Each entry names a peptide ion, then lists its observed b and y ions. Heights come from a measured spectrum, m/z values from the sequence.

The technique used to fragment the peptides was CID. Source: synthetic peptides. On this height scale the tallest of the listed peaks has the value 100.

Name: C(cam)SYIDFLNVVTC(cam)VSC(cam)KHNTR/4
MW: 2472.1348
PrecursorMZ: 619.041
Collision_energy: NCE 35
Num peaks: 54
175.119 1 y1
176.428 1 y4+++
219.126 1 y5+++
248.070 7 b2
264.138 1 y4++
272.470 1 y6+++
276.167 2 y2
301.480 1 y7+++
328.185 1 y5++
334.503 1 y8+++
390.210 4 y3
408.201 4 y6++
411.133 11 b3
421.529 8 y10+++
451.717 4 y7++
454.552 12 y11+++
487.575 11 y12+++
501.251 4 y8++
524.217 11 b4
525.589 31 y13+++
527.268 9 y4
563.284 32 y14+++
581.266 20 y9++
612.307 6 y15+++
631.790 69 y10++
639.244 7 b5
650.649 26 y16+++
655.363 1 y5
681.324 100 y11++
688.344 39 y17+++
695.318 6 b17+++
730.858 44 y12++
733.332 9 b18+++
742.698 59 y18+++
771.709 6 y19+++
786.313 24 b6
787.880 54 y13++
815.394 7 y6
844.422 12 y14++
899.397 6 b7
902.426 3 y7
917.956 2 y15++
973.944 1 b16++
1013.440 16 b8
1032.012 1 y17++
1042.474 1 b17++
1099.495 1 b18++
1112.508 4 b9
1113.543 3 y18++
1157.059 1 y19++
1161.525 1 y9
1211.577 1 b10
1262.573 1 y10
1361.641 1 y11

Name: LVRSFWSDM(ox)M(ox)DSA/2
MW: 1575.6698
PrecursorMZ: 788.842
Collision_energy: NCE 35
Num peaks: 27
292.114 1 y3
369.261 24 b3
395.224 1 b6++
439.149 7 y4
456.293 8 b4
496.253 1 b8++
569.771 4 b9++
586.185 27 y5
603.361 58 b5
643.289 8 b10++
682.766 14 y11++
700.802 89 b11++
701.212 89 y6
732.300 5 y12++
744.318 100 b12++
788.244 1 y7
789.441 1 b6
876.473 36 b7
974.323 41 y8
991.500 33 b8
1121.391 5 y9
1138.535 17 b9
1208.423 21 y10
1285.570 6 b10
1364.525 8 y11
1400.597 3 b11
1463.593 1 y12

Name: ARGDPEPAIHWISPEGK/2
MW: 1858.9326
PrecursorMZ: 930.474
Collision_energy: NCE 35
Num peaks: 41
285.167 2 b3
333.177 1 y3
397.693 1 b8++
400.194 100 b4
430.230 22 y4
454.235 1 b9++
477.246 1 y8++
497.247 1 b5
517.262 29 y5
522.765 9 b10++
569.306 1 y10++
615.804 10 b11++
617.833 1 y11++
626.289 27 b6
630.346 12 y6
672.346 4 b12++
682.354 1 y12++
715.862 9 b13++
723.342 1 b7
730.880 2 y13++
764.389 3 b14++
788.394 1 y14++
794.379 8 b8
816.425 27 y7
857.421 10 b16++
907.463 35 b9
953.484 22 y8
1044.522 29 b10
1066.568 5 y9
1137.605 1 y10
1230.601 16 b11
1234.658 25 y11
1343.686 41 b12
1363.700 1 y12
1430.718 19 b13
1460.753 98 y13
1527.770 1 b14
1575.780 1 y14
1632.802 2 y15
1656.813 2 b15
1713.834 1 b16

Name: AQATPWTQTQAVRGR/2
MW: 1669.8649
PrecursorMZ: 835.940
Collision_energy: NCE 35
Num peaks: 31
271.140 9 b3
372.188 10 b4
388.242 2 y3
394.230 1 y7++
458.260 3 y8++
469.241 5 b5
487.310 8 y4
508.783 6 y9++
558.347 10 y5
650.349 100 y11++
655.320 6 b6
686.406 14 y6
700.873 40 y12++
720.373 15 b13++
736.392 37 y13++
756.367 5 b7
787.453 16 y7
800.421 29 y14++
884.426 4 b8
915.512 6 y8
985.474 1 b9
1016.560 8 y9
1113.532 1 b10
1184.569 3 b11
1202.639 4 y10
1283.638 53 b12
1299.692 28 y11
1400.739 2 y12
1439.739 15 b13
1471.776 1 y13
1496.760 12 b14

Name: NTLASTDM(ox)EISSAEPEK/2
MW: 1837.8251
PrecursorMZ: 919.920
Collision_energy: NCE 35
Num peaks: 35
276.155 1 y2
329.182 12 b3
373.208 77 y3
400.219 17 b4
487.251 4 b5
502.251 23 y4
568.761 1 y10++
573.288 11 y5
588.299 2 b6
626.274 1 y11++
660.320 28 y6
703.326 5 b7
720.314 4 y13++
747.352 79 y7
755.833 7 y14++
812.375 38 y15++
850.361 3 b8
860.436 17 y8
862.898 5 y16++
979.404 7 b9
989.479 12 y9
1092.488 29 b10
1136.514 18 y10
1179.520 12 b11
1251.541 34 y11
1266.552 4 b12
1337.589 15 b13
1352.589 31 y12
1439.621 88 y13
1466.631 100 b14
1510.658 48 y14
1563.684 1 b15
1623.742 4 y15
1692.727 5 b16
1724.789 1 y16

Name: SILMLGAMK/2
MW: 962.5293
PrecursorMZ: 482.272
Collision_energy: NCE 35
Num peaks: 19
147.113 1 y1
201.123 28 b2
260.152 1 y5++
278.153 1 y2
314.207 10 b3
325.672 1 y6++
349.190 3 y3
382.214 10 y7++
406.212 13 y4
438.756 1 y8++
445.248 6 b4
519.296 11 y5
558.332 6 b5
615.353 2 b6
650.336 25 y6
686.391 1 b7
763.420 100 y7
817.431 3 b8
876.505 1 y8

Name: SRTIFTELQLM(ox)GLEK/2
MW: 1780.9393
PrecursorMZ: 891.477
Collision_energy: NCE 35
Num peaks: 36
276.155 9 y2
345.188 7 b3
389.239 6 y3
418.219 1 b7++
446.261 50 y4
458.272 16 b4
474.265 2 y8++
538.786 5 y9++
538.790 5 b9++
589.310 3 y10++
593.296 27 y5
595.332 9 b10++
605.341 30 b5
662.844 7 y11++
697.361 7 b12++
706.380 51 y6
706.388 51 b6
719.387 3 y12++
753.903 14 b13++
818.424 26 b14++
834.439 22 y7
835.431 95 b7
847.961 13 y14++
947.523 42 y8
948.515 76 b8
1076.566 100 y9
1076.573 100 b9
1177.613 21 y10
1189.658 72 b10
1324.682 13 y11
1336.693 39 b11
1393.714 13 b12
1437.766 3 y12
1506.798 38 b13
1538.813 10 y13
1635.841 27 b14

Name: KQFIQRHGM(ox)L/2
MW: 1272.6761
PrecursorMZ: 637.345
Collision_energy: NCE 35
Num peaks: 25
257.161 5 b2
279.137 2 y2
315.163 1 y5++
323.190 1 b5++
336.159 3 y3
379.192 2 y6++
401.240 2 b6++
404.229 5 b3
435.734 6 y7++
469.770 20 b7++
473.218 20 y4
498.280 18 b8++
509.269 6 y8++
517.313 13 b4
571.798 84 b9++
573.298 100 y9++
645.372 5 b5
757.377 34 y6
801.473 17 b6
870.461 28 y7
938.532 12 b7
995.553 7 b8
1017.530 49 y8
1142.589 3 b9
1145.588 22 y9

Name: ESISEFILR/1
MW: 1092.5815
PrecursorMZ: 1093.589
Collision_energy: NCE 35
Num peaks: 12
330.166 1 b3
401.287 3 y3
417.198 1 b4
546.241 13 b5
548.355 67 y4
677.398 8 y5
693.309 6 b6
764.430 6 y6
806.393 4 b7
877.514 9 y7
919.477 1 b8
964.546 100 y8

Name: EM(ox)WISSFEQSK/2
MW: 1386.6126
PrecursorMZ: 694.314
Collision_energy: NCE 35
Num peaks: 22
234.145 2 y2
277.085 3 b2
319.661 1 y5++
362.203 4 y3
363.177 1 y6++
406.693 1 y7++
463.165 3 b3
463.235 3 y8++
491.246 10 y4
556.275 8 y9++
576.249 7 b4
638.314 10 y5
663.281 2 b5
725.346 21 y6
750.313 1 b6
812.378 100 y7
897.381 1 b7
925.463 14 y8
1026.424 1 b8
1111.542 18 y9
1154.482 1 b9
1241.514 1 b10

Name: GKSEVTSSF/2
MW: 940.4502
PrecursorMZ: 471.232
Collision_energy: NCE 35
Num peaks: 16
166.086 66 y1
186.124 10 b2
251.137 3 b5++
253.118 66 y2
273.156 3 b3
340.150 19 y3
388.693 84 b8++
402.198 10 b4
441.198 100 y4
501.267 66 b5
540.266 13 y5
602.314 33 b6
669.309 4 y6
689.346 44 b7
756.341 27 y7
776.378 67 b8